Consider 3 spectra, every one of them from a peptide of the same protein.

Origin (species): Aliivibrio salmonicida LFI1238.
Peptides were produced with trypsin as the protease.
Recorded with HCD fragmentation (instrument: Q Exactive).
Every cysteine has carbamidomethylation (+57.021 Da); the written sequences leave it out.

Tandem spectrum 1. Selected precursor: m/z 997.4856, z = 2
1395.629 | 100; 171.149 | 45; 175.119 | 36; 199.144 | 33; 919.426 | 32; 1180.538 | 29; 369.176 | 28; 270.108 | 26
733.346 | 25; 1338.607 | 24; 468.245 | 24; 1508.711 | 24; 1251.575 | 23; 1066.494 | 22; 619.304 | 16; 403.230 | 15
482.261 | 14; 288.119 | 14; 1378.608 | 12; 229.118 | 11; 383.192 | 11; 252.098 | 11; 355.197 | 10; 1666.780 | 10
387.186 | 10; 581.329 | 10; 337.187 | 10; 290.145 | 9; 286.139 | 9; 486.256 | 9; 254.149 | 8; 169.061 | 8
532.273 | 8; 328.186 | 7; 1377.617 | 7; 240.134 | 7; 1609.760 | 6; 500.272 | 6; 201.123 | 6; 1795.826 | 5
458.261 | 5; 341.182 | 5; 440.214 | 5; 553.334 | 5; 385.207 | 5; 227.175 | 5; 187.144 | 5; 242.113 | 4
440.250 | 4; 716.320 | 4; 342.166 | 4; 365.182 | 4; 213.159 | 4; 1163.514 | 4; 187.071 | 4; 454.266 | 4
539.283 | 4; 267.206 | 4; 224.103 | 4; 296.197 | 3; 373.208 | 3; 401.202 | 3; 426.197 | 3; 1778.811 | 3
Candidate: VVEGTIGSANFWNSELDR
Chance of being right: 99%
Interpreted peaks: y12+ (1395.629), a2+ (171.149), y1+ (175.119), b2+ (199.144), y7+ (919.426), y9+ (1180.538), int. EGT-H2O (270.108), y6+ (733.346), y11+ (1338.607), b5-H2O+ (468.245), y13+ (1508.711), y10+ (1251.575), y8+ (1066.494), y5+ (619.304), y3+ (403.230), int. EGT (288.119), y12-NH3+ (1378.608), int. VE (229.118), y15+ (1666.780), int. VEGT (387.186), b6-H2O+ (581.329), y2+ (290.145), int. VEG (286.139), b5+ (486.256), int. EG-H2O (169.061), y4+ (532.273), b3+ (328.186), y12-H2O+ (1377.617), y14+ (1609.760), int. VE-CO (201.123), y16+ (1795.826), a5+ (458.261), b4+ (385.207), y6-NH3+ (716.320), y9-NH3+ (1163.514), int. EG (187.071), int. EGTI (401.202), y16-NH3+ (1778.811)

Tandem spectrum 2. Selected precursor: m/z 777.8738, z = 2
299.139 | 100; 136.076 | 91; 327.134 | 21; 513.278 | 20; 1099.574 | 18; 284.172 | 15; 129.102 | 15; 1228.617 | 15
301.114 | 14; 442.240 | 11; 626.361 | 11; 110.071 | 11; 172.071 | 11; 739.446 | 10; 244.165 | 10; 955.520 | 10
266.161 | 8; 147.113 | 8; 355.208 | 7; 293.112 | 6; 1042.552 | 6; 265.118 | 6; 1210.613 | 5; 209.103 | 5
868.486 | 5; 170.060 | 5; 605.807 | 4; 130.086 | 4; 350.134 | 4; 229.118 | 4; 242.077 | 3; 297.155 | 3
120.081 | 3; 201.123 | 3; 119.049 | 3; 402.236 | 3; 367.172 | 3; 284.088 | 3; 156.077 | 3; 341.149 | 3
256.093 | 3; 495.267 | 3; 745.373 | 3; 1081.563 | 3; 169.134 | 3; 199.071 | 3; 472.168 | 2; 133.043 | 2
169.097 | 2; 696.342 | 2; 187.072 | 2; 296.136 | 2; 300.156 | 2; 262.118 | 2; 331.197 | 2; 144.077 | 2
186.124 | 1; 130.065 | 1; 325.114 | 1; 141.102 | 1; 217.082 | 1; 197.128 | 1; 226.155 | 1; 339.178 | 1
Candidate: YYEGSSELIASAHK
Chance of being right: 99%
Interpreted peaks: a2+ (299.139), imm Y (136.076), b2+ (327.134), y5+ (513.278), y11+ (1099.574), y2+ (284.172), y1-H2O+ (129.102), y12+ (1228.617), y4+ (442.240), y6+ (626.361), imm H (110.071), y7+ (739.446), y9+ (955.520), y2-H2O+ (266.161), y1+ (147.113), y3+ (355.208), int. YE (293.112), y10+ (1042.552), int. YE-CO (265.118), y12-H2O+ (1210.613), int. AH (209.103), y8+ (868.486), y12-H2O++ (605.807), y1-NH3+ (130.086), int. YEG (350.134), int. ASAH (367.172), y5-H2O+ (495.267), y11-H2O+ (1081.563), int. SE-H2O (199.071), y13++ (696.342), int. EG (187.072), int. SAH (296.136), int. SE (217.082)

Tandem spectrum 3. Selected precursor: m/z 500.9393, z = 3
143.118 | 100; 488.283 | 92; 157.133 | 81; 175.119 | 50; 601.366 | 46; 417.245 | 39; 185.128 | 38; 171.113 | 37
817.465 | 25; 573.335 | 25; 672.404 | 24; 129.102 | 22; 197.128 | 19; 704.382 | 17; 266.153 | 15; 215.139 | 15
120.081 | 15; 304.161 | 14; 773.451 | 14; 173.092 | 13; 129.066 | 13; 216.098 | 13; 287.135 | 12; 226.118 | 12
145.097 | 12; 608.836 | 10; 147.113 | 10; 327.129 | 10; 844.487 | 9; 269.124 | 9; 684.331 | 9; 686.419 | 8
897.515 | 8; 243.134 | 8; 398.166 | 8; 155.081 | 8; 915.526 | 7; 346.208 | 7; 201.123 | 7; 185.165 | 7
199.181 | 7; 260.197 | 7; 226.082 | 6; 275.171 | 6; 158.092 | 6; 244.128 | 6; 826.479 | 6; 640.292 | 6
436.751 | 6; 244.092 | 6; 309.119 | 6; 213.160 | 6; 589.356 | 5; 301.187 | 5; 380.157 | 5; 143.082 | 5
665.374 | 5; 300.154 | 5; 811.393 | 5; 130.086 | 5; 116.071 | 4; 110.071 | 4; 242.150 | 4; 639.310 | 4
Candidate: GLENTAAATAIAIER
Chance of being right: 99%
Interpreted peaks: a2+ (143.118), y4+ (488.283), int. AI-CO (157.133), y1+ (175.119), y5+ (601.366), y3+ (417.245), int. AI (185.128), b2+ (171.113), y6+ (672.404), int. LE-CO (215.139), y2+ (304.161), y7+ (773.451), int. TA (173.092), int. NT (216.098), y2-NH3+ (287.135), int. TAA-H2O (226.118), int. TA-CO (145.097), y8+ (844.487), y9-H2O+ (897.515), int. LE (243.134), int. TA-H2O (155.081), y9+ (915.526), int. EN-H2O (226.082), y1-NH3+ (158.092), int. TAA (244.128), y8-H2O+ (826.479), b7-NH3+ (640.292), int. EN (244.092), y5++ (301.187), int. AA (143.082), b3+ (300.154), b9-H2O+ (811.393), b7-H2O+ (639.310)

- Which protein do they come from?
  Exported protein (VSAL_II0383, B6ER07).

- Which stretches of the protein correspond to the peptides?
  GLENTAAATAIAIER (88-102), YYEGSSELIASAHK (176-189), VVEGTIGSANFWNSELDR (197-214).

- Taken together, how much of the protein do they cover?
  Out of 286 residues, 47; that is 16%.